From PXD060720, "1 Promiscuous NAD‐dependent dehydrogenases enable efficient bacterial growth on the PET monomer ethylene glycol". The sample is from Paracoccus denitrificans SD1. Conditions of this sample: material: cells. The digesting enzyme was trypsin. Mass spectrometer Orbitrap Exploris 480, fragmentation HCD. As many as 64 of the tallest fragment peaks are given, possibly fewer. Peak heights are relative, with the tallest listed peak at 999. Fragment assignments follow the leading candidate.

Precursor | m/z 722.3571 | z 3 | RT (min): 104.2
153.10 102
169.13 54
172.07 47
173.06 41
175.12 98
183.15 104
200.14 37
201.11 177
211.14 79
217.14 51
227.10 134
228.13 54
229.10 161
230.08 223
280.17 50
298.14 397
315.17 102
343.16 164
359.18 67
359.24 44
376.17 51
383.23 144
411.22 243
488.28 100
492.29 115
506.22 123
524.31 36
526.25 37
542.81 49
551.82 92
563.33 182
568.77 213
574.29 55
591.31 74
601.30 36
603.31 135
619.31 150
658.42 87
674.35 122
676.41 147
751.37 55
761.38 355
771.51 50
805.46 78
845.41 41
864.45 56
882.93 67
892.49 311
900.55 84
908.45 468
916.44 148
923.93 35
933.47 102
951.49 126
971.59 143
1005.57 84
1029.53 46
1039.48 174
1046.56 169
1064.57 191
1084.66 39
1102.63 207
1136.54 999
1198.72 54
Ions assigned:
* 175.12 = y1
* 359.24 = y3
* 488.28 = y4
* 603.31 = y5
* 674.35 = y6
* 761.38 = y7
* 908.45 = y8
* 1039.48 = y9
* 1136.54 = y10
* 568.77 = y10²⁺
* 173.06 = b2
* 230.08 = b3
* 343.16 = b4
* 506.22 = b5
* 619.31 = b6
* 845.41 = b8
* 916.44 = b9
* 1029.53 = b10
* 601.30 = b6-H2O
* 315.17 = a4
* 591.31 = a6
* 183.15 = internal LP-CO
* 201.11 = internal PM-CO
* 211.14 = internal LP
* 227.10 = internal PE
* 228.13 = internal GGL
* 229.10 = internal PM
* 298.14 = internal PEA
* 376.17 = internal PMF
* 411.22 = internal LPEA
Suggested sequence: DGGLYLPEAIPMFSADEIAR [99%]
Elemental formula: C97H149N23O31S | Calculated monoisotopic mass: 2164.0511 Da | Cleavages seen: 16 of 19 | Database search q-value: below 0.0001 | Organism: Paracoccus denitrificans | Residues the ladder does not order: D1-G2, P7-E8, I18-A19
Another precursor seems to contribute: IGAVASHDISLPLSEIAGFIR (3+, m/z 722.74): y4 492.29, y5 563.33, y6 676.41, b8 751.37, y7 805.46, b9 864.45, y8 892.49, b10 951.49, y9 1005.57, b11 1064.57, y10 1102.63